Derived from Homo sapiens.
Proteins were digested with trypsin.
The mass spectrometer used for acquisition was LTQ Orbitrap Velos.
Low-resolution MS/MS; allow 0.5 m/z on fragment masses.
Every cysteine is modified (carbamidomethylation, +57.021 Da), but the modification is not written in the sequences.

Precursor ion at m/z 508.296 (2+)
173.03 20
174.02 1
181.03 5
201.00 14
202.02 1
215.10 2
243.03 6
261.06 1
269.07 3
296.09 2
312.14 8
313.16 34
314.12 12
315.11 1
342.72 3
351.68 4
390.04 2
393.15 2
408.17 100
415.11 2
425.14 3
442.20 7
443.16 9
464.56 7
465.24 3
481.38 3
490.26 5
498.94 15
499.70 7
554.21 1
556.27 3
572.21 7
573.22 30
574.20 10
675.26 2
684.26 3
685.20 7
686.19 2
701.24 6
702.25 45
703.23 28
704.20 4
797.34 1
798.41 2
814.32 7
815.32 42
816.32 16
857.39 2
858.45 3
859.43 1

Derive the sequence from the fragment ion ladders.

The precursor at m/z 508.296 with charge 2+ has a neutral mass of 1014.577 Da.

y ions, from the C-terminus, starting at water plus a proton (19.018):
y? 181.03: +162.01 = a gap that this step does not resolve
y? 313.16: +132.13 = a gap that this step does not resolve
y? 442.20: +129.04 = E
y? 573.22: +131.02 = M
y? 702.25: +129.03 = E
y? 815.32: +113.07 = L/I
Going from the last y ion to the whole peptide (MH+): 200.26 = a mass that would fit A + E, or L/I + S, or T + V

The b ladder begins at 1.007 (a proton) and is read from the N-terminus:
b2 201.00: +199.99 = a mass that would fit A + E, or L/I + S, or T + V
b3 314.12: +113.12 = L/I
b4 443.16: +129.04 = E
b5 574.20: +131.04 = M
Step from the last b ion to MH+ less water: 423.37 = a gap that this step does not resolve

Putting the steps together: [199.99 Da]LEME[132.13 Da][162.01 Da]. This is not a full sequence. L stands for leucine or isoleucine, which have the same mass.

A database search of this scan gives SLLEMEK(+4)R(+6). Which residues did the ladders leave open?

- SL: calculated 200.116, observed 199.99
- K(+4): calculated 132.120, observed 132.13
- R(+6): calculated 162.121, observed 162.01
The peptide's calculated mass is 1014.578 Da.

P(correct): 99%
Fragment annotation: 408.17 y6 2+, 702.25 y5, 815.32 y6, 313.16 y2, 573.22 y4, 173.03 a2, 816.32 y6 iso1, 498.94 parent-H2O 2+, 201.00 b2, 314.12 b3, 574.20 b5, 443.16 b4, 442.20 y3, 181.03 y1, 351.68 y5 2+, 684.26 y5-H2O